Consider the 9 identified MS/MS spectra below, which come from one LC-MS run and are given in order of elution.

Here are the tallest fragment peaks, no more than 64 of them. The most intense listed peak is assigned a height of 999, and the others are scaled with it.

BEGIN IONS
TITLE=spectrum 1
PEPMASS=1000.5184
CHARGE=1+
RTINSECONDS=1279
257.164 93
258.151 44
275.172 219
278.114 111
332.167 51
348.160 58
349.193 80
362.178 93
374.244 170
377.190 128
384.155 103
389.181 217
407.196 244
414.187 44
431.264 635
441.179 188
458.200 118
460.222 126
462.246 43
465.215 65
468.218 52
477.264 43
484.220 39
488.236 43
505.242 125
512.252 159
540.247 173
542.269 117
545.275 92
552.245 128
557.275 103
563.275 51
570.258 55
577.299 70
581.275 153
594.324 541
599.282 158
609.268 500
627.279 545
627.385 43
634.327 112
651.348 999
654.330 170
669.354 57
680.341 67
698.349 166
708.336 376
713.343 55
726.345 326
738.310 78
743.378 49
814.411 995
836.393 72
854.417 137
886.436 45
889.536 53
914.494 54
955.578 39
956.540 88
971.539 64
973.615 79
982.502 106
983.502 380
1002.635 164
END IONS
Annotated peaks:
275.172: y2 +QK
374.244: y3 +V
431.264: y4 +G
594.324: y5 +Y
651.348: y6 +G
814.411: y7 +Y
407.196: b4
570.258: b5 +Y
627.279: b6 +G
726.345: b7 +V
854.417: b8 +Q
257.164: y2-H2O
577.299: y5-NH3
634.327: y6-NH3
389.181: b4-H2O
552.245: b5-H2O
609.268: b6-H2O
708.336: b7-H2O
836.393: b8-H2O
542.269: a5
599.282: a6
698.349: a7
982.502: precursor-H2O
983.502: precursor-NH3
278.114: GYG internal
384.155: YGY internal
441.179: YGYG internal
Candidate: SVYGYGVQK - very strong, 99%
Formula: C46H69N11O14 | Intensity explained: 72% | Bonds covered: 7 of 8

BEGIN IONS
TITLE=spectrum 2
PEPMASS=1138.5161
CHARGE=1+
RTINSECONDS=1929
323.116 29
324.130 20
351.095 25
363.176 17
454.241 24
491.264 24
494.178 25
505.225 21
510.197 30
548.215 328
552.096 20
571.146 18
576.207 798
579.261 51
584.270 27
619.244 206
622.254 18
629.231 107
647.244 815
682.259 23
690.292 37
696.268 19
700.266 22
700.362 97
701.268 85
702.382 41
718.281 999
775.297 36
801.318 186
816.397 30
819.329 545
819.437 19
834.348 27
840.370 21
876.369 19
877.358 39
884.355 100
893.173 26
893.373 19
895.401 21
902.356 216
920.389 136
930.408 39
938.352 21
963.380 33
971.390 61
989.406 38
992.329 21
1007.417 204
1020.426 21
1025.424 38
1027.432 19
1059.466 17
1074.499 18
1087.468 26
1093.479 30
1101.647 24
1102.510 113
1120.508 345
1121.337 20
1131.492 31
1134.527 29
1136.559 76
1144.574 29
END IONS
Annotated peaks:
700.362: y7
930.408: y9 +DD
324.130: b3 +[Gln->pyro-Glu]-QPD
576.207: b5 +DH
647.244: b6 +A
718.281: b7 +A
819.329: b8 +T
920.389: b9 +T
1007.417: b10 +S
629.231: b6-H2O
700.266: b7-H2O
701.268: b7-NH3
801.318: b8-H2O
902.356: b9-H2O
989.406: b10-H2O
548.215: a5
619.244: a6
690.292: a7
1120.508: precursor-H2O
Candidate: [Gln->pyro-Glu]-QPDDHAATTSL - very strong, 99%
Formula: C47H71N13O20 | Intensity explained: 79% | Bonds covered: 9 of 10

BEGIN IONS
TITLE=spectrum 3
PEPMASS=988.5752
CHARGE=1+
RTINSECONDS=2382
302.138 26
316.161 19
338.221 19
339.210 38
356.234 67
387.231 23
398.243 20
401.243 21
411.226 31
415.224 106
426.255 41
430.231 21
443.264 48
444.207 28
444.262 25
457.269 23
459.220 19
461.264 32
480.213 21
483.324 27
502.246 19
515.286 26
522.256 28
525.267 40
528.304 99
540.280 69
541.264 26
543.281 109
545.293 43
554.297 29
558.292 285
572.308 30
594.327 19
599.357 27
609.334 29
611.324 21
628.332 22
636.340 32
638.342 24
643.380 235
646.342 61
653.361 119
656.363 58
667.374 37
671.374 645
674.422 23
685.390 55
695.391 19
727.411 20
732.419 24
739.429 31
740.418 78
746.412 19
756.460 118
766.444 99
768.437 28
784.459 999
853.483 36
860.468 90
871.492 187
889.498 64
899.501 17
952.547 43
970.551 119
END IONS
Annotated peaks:
732.419: y7
860.468: y8 +Q
356.234: b3 +KQV
443.264: b4 +S
558.292: b5 +D
671.374: b6 +L
784.459: b7 +I
871.492: b8 +S
528.304: y5-H2O
540.280: b5-H2O
541.264: b5-NH3
653.361: b6-H2O
766.444: b7-H2O
853.483: b8-H2O
643.380: a6
756.460: a7
970.551: precursor-H2O
302.138: VSD internal
415.224: VSDL internal
444.262: b4 13C
Candidate: KQVSDLISV - very strong, 99%
Formula: C43H77N11O15 | Intensity explained: 70% | Bonds covered: 8 of 8

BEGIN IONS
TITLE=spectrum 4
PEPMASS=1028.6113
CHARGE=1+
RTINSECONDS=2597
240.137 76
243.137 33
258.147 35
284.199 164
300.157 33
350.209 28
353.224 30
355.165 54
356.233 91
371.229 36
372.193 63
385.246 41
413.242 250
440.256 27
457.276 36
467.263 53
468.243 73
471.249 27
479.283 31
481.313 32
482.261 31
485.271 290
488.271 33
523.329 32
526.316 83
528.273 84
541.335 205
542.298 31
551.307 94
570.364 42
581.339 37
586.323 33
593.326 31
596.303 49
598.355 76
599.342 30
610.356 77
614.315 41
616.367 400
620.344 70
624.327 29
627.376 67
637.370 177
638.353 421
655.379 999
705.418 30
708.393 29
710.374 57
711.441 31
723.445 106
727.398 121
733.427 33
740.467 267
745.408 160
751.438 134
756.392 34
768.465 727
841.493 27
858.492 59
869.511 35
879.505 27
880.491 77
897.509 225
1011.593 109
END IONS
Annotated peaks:
488.271: y4
616.367: y5 +K
745.408: y6 +E
858.492: y7 +I
284.199: b3 +GLI
413.242: b4 +E
541.335: b5 +K
655.379: b6 +N
768.465: b7 +I
897.509: b8 +E
243.137: y2-H2O
471.249: y4-NH3
598.355: y5-H2O
599.342: y5-NH3
727.398: y6-H2O
523.329: b5-H2O
637.370: b6-H2O
638.353: b6-NH3
751.438: b7-NH3
879.505: b8-H2O
880.491: b8-NH3
385.246: a4
627.376: a6
740.467: a7
869.511: a8
1011.593: precursor-NH3
240.137: EK-H2O internal
258.147: EK internal
353.224: IEK-H2O internal
356.233: KNI internal
371.229: IEK internal
372.193: EKN internal
485.271: IEKN internal
Candidate: GLIEKNIEL - very strong, 99%
Formula: C46H81N11O15 | Intensity explained: 79% | Bonds covered: 7 of 8

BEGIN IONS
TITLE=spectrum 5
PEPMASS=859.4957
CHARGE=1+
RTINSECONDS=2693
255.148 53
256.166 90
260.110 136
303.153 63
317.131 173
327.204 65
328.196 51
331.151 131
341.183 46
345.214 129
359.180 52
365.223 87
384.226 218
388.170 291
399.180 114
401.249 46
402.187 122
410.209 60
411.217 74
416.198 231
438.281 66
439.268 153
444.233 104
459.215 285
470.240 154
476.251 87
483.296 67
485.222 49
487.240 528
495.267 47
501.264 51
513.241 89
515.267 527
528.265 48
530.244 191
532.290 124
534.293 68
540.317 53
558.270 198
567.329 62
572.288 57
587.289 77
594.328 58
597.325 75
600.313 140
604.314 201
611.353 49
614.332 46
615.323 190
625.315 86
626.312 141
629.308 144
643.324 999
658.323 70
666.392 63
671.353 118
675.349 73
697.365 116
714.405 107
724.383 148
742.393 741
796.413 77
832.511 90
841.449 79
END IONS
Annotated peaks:
345.214: y3 +QVV
476.251: y4 +M
604.314: y6 +AG
675.349: y7 +A
256.166: b3 +ALA
327.204: b4 +A
384.226: b5 +G
515.267: b6 +M
643.324: b7 +Q
742.393: b8 +V
587.289: y6-NH3
658.323: y7-NH3
625.315: b7-H2O
724.383: b8-H2O
615.323: a7
714.405: a8
260.110: MQ internal
317.131: GMQ internal
359.180: MQV internal
388.170: AGMQ internal
416.198: GMQV internal
Candidate: ALAAGMQVV - strong, 90%
Formula: C37H66N10O11S | Intensity explained: 51% | Bonds covered: 7 of 8

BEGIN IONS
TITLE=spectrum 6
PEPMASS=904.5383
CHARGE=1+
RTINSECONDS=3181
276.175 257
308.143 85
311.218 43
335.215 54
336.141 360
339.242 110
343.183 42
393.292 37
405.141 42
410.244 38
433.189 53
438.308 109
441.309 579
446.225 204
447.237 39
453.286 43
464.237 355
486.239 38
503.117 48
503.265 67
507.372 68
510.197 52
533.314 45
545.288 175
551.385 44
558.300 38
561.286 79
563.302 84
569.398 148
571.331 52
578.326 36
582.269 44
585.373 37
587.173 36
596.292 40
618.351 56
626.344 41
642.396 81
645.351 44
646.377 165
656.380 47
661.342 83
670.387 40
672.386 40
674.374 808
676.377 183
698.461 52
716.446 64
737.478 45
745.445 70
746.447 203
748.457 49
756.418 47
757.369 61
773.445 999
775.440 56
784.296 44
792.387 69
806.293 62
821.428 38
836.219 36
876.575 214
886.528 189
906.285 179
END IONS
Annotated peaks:
441.309: y4
569.398: y5 +K
336.141: b3 +MGF
464.237: b4 +K
561.286: b5 +P
674.374: b6 +L
773.445: b7 +V
446.225: b4-H2O
656.380: b6-H2O
756.418: b7-NH3
308.143: a3
646.377: a6
745.445: a7
886.528: precursor-H2O
276.175: FK internal
339.242: KPL internal
438.308: KPLV internal
Candidate: MGFKPLVL - very strong, 99%
Formula: C44H73N9O9S | Intensity explained: 60% | Bonds covered: 5 of 7

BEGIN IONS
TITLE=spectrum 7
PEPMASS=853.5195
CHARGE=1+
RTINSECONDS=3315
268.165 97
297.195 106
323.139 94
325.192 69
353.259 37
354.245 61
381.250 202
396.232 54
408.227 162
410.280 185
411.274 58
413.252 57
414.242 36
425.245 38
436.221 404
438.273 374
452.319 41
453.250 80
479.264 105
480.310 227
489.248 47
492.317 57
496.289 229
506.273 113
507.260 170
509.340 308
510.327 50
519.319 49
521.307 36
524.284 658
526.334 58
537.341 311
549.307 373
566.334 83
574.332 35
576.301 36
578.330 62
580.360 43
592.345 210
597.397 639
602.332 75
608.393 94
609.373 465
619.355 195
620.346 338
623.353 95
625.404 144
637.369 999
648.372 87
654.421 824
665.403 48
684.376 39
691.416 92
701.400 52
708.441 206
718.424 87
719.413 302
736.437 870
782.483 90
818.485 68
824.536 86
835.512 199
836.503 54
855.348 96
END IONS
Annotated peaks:
597.397: y6
654.421: y7 +G
782.483: y8 +Q
524.284: b6
637.369: b7 +L
736.437: b8 +V
506.273: b6-H2O
507.260: b6-NH3
619.355: b7-H2O
620.346: b7-NH3
718.424: b8-H2O
719.413: b8-NH3
496.289: a6
609.373: a7
708.441: a8
835.512: precursor-H2O
268.165: PGL internal
325.192: GPGL internal
381.250: PGLL internal
836.503: precursor-H2O 13C
Candidate: AQGPGLLVV - very strong, 99%
Formula: C39H68N10O11 | Intensity explained: 58% | Bonds covered: 6 of 8

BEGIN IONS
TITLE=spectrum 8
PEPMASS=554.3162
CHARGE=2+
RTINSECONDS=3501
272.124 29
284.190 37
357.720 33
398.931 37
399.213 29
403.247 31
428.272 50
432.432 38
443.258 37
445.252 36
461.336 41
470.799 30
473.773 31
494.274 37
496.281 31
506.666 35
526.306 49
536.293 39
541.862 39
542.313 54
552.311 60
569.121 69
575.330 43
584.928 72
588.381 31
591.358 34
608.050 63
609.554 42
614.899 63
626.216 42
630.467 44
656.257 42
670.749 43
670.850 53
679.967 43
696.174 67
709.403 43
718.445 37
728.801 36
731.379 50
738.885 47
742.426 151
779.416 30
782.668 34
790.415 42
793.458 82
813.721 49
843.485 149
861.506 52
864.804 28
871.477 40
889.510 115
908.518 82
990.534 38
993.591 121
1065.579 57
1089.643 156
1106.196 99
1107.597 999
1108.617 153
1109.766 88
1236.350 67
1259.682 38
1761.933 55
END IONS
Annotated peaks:
793.458: y6
443.258: b4
742.426: b6 +WI
889.510: b7 +F
445.252: b7++
990.534: b8 +T
871.477: b7-H2O
861.506: a7
Candidate: SLNKWIFTV - strong, 90%
Formula: C54H82N12O13 | Intensity explained: 12% | Bonds covered: 5 of 8

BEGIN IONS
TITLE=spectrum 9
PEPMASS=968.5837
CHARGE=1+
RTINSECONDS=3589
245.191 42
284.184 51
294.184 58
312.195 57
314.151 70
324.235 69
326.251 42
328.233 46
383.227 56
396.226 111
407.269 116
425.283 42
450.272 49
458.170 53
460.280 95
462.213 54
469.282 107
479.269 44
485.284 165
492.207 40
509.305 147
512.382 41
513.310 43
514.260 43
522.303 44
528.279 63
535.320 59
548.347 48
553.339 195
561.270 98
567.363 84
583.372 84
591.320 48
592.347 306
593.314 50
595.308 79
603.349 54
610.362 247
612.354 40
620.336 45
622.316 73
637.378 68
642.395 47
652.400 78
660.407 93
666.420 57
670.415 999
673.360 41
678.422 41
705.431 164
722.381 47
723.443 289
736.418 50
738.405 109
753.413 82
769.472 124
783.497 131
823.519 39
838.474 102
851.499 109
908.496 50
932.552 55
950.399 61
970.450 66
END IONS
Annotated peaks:
460.280: y4
670.415: y6 +PI
783.497: y7 +L
396.226: b4
509.305: b5 +I
610.362: b6 +T
723.443: b7 +I
851.499: b8 +Q
652.400: y6-H2O
592.347: b6-H2O
705.431: b7-H2O
294.184: PIT-H2O internal
312.195: PIT internal
324.235: LPI internal
425.283: LPIT internal
553.339: PITIQ internal
Candidate: GQLPITIQV - very strong, 99%
Formula: C44H77N11O13 | Intensity explained: 50% | Bonds covered: 7 of 8

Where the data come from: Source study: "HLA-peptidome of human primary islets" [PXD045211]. The sample material stems from Homo sapiens. Sample details: material: pancreatic islets; clinical group: non-diabetic donor; treatment: none (untreated); extract: HLA class I-bound peptides (W6/32 immunoprecipitation). Digestion: none; peptides measured without protease treatment. For these measurements the instrument was timsTOF SCP.